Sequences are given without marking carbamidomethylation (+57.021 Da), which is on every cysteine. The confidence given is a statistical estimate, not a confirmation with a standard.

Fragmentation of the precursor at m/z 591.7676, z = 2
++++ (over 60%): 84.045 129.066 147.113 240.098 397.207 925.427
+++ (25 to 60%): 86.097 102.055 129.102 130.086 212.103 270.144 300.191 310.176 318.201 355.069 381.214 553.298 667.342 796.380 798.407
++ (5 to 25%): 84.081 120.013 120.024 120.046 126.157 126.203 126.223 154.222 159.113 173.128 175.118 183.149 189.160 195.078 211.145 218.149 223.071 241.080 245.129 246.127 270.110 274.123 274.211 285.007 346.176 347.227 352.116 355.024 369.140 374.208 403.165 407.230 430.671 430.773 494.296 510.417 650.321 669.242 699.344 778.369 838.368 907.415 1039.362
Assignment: EQEENGVSYK
Assignment confidence: firm
Mods: none
Molecular formula: C49H75N13O21
Calculated monoisotopic mass: 1181.5200 Da
Mass error: +0.5 ppm
Explained intensity: 51%
Cleavages seen: 7 of 9
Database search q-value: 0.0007
Species: Drosophila melanogaster
Residues the ladder does not order: E1-Q2, G6-V7
Peak identities: imm. E-H2O at 84.045 | imm. K-NH3 at 84.081 | a(1) at 102.055 | y(1)-H2O at 129.102 | y(1)-NH3 at 130.086 | y(1) at 147.113 | b(2)-H2O at 240.098 | b(2)-NH3 at 241.080 | y(2) at 310.176 | b(3)-H2O at 369.140 | y(3) at 397.207 | y(5) at 553.298 | y(6)-NH3 at 650.321 | y(6) at 667.342 | b(6)-H2O at 669.242 | y(7)-H2O at 778.369 | y(7) at 796.380 | y(8)-H2O at 907.415 | y(8) at 925.427

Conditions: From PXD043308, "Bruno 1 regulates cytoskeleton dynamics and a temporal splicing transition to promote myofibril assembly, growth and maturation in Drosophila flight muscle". The sample under study is from Drosophila melanogaster. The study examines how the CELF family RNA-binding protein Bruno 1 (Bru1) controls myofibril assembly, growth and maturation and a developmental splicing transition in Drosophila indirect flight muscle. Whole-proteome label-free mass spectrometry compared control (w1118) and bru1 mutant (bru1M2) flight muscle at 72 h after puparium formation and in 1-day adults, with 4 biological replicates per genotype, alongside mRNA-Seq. Sample details: material: flight muscle. For digestion, trypsin was used. Spectra from Q Exactive HF, fragmentation method HCD.